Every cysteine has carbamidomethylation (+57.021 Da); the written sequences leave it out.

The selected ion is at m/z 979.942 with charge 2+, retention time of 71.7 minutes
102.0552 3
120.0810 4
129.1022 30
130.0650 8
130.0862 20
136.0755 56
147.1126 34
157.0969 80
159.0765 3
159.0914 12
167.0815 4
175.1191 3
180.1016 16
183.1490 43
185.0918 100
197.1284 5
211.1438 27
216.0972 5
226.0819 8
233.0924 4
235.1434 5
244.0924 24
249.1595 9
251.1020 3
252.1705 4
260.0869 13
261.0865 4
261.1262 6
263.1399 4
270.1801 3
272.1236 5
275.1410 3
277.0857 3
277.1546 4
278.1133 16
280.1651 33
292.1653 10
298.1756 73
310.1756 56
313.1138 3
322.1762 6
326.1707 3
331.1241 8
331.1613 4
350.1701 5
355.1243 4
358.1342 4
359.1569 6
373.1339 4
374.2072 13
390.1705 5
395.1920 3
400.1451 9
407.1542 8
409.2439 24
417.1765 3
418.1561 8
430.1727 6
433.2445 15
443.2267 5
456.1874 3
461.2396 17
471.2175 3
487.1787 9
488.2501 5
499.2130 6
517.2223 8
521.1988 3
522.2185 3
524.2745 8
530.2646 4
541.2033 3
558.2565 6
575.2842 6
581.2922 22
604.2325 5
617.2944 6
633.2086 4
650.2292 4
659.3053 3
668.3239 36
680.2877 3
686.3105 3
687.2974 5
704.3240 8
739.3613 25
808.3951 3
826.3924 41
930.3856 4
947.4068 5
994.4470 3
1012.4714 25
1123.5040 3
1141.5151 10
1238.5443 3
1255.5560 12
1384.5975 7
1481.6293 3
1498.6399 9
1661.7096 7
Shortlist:
1. SPIYNENEWSASGDVYK | 99%
Elemental formula: C87H123N21O31
Calculated mass: 1957.8694 Da
Bond coverage: 15 of 16
Source protein: Photosystem II 10 kDa polypeptide, chloroplastic (PSBR, P27202)
Residues: 92-108
Precursor neutral mass: 1957.869 Da
Residues the ladder does not order: S1-P2
Annotated peaks:
147.1126: y1
310.1756: y2
409.2439: y3
524.2745: y4
581.2922: y5
668.3239: y6
739.3613: y7
826.3924: y8
1012.4714: y9
1141.5151: y10
1255.5560: y11
1384.5975: y12
1498.6399: y13
1661.7096: y14
185.0918: b2
298.1756: b3
461.2396: b4
575.2842: b5
704.3240: b6
947.4068: b8
129.1022: y1-H2O
130.0862: y1-NH3
292.1653: y2-H2O
1123.5040: y10-H2O
167.0815: b2-H2O
280.1651: b3-H2O
443.2267: b4-H2O
558.2565: b5-NH3
686.3105: b6-H2O
687.2974: b6-NH3
930.3856: b8-NH3
157.0969: a2
270.1801: a3
433.2445: a4
159.0765: SA internal
183.1490: PI-CO internal
211.1438: PI internal
216.0972: ASG internal
226.0819: NE-H2O internal
235.1434: VY-CO internal
244.0924: NE internal
249.1595: IY-CO internal
260.0869: SGD internal
263.1399: VY internal
272.1236: GDV internal
277.1546: IY internal
278.1133: YN internal
331.1241: ASGD internal
355.1243: ENE-H2O internal
358.1342: NEN internal
359.1569: SGDV internal
373.1339: ENE internal
374.2072: PIY internal
407.1542: YNE internal
430.1727: NEW internal
487.1787: NENE internal
488.2501: PIYN internal
521.1988: YNEN internal
617.2944: PIYNE internal
102.0552: immonium E
136.0755: immonium Y
159.0914: immonium W

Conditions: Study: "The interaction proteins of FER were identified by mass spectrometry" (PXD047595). Source organism: Arabidopsis thaliana. Sample details: genotype: FER-GFP transgenic; treatment: FER-GFP pull-down. The digesting enzyme was trypsin. Instrument: Q Exactive Plus, HCD.